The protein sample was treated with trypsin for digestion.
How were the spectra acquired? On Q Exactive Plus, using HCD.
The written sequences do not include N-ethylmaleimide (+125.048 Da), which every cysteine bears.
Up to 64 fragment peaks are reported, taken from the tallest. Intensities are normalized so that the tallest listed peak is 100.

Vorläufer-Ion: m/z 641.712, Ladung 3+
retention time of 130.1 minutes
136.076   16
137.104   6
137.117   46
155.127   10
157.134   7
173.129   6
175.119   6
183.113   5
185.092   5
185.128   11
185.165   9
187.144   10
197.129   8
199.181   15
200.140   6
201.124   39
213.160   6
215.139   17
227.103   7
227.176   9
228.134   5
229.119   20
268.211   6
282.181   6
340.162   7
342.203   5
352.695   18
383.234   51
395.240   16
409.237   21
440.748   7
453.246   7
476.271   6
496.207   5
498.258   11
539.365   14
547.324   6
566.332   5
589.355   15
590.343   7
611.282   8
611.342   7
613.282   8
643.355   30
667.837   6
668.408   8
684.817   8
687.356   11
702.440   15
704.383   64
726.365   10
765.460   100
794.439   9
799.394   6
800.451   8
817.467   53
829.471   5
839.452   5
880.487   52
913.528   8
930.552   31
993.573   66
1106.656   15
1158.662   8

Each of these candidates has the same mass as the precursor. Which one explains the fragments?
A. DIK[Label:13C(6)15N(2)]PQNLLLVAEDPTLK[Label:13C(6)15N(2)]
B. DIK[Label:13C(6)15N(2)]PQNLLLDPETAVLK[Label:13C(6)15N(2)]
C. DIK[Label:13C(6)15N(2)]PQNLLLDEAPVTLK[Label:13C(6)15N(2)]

Option: B; peptide: DIK[Label:13C(6)15N(2)]PQNLLLDPETAVLK[Label:13C(6)15N(2)].

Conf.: very strong, 99%
Fragment ions: {"y1-18": 137.12, "y1": 155.13, "int. VL-28": 185.17, "int. LL-28": 199.18, "int. NL-28": 200.14, "a2": 201.12, "int. VL": 213.16, "int. PE": 227.10, "int. LL": 227.18, "int. NL": 228.13, "b2": 229.12, "y2": 268.21, "int. PQN": 340.16, "int. LLD": 342.20, "b6^2+": 352.70, "y7^2+": 383.23, "b7^2+": 409.24, "y8^2+": 440.75, "int. PQNL": 453.25, "int. K[Label:13C(6)15N(2)]PQN": 476.27, "int. PETAV": 498.26, "y5": 539.37, "int. PQNLL": 566.33, "b5": 590.34, "int. PETAVL": 611.34, "y6": 668.41, "b6-17": 687.36, "b6": 704.38, "y7": 765.46, "b7": 817.47, "y8": 880.49, "b8-17": 913.53, "b8": 930.55, "y9": 993.57, "y10": 1106.66, "b10": 1158.66}